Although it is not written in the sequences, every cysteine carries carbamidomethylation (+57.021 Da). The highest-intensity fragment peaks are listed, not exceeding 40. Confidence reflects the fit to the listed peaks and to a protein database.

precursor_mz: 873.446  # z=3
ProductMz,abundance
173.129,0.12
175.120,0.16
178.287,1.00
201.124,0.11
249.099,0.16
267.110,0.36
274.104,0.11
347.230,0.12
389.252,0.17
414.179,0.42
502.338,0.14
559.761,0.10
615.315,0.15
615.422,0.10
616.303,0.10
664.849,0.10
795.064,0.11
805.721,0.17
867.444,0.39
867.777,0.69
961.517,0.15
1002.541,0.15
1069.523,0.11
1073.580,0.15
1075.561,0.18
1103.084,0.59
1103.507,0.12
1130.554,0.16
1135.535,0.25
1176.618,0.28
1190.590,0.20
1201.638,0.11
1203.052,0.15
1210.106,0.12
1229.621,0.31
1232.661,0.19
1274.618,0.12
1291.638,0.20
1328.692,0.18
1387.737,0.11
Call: EHFPEMPIHLSVQANAVNWATVK (90%)
PTMs: none | Chemical formula: C119H180N32O33S | Backbone bonds with an ion: 8 of 22 | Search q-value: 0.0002 | Neutral mass: 2617.316 Da
Peaks accounted for:
| m/z | ion |
|---|---|
| 867.777 | p-NH3³⁺ |
| 1103.084 | y20²⁺ |
| 414.179 | b3 |
| 867.444 | p-H2O³⁺ |
| 267.110 | b2 |
| 1176.618 | y21²⁺ |
| 249.099 | b2-H2O |
| 1002.541 | y9 |
| 1073.580 | y10 |
| 347.230 | y3 |
| 1387.737 | y13 |
| 1201.638 | y11 |
| 201.124 | y4-NH3²⁺ |
| 559.761 | b9²⁺ |
| 616.303 | b10²⁺ |
Probable second peptide in the scan: SLSAQYEHTIVVTDNGCEILTLR, 3+, precursor 873.78. Ions: y1 175.120, y3 389.252, y4 502.338, y5 615.422, y8 961.517, y9 1075.561, b10 1130.554, y10 1190.590, b11 1229.621, y11 1291.638, b12 1328.692

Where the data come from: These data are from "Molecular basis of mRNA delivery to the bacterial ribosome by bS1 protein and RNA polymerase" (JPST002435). Sample from Escherichia coli. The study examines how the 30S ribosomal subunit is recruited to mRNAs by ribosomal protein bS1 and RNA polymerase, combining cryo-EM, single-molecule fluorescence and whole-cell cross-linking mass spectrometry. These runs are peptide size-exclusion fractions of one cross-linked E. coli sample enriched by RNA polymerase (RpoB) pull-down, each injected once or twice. Conditions of this sample: fraction: peptide SEC fraction 8. enzyme=trypsin. Fragmentation was carried out by HCD, with Orbitrap Fusion Lumos as the instrument.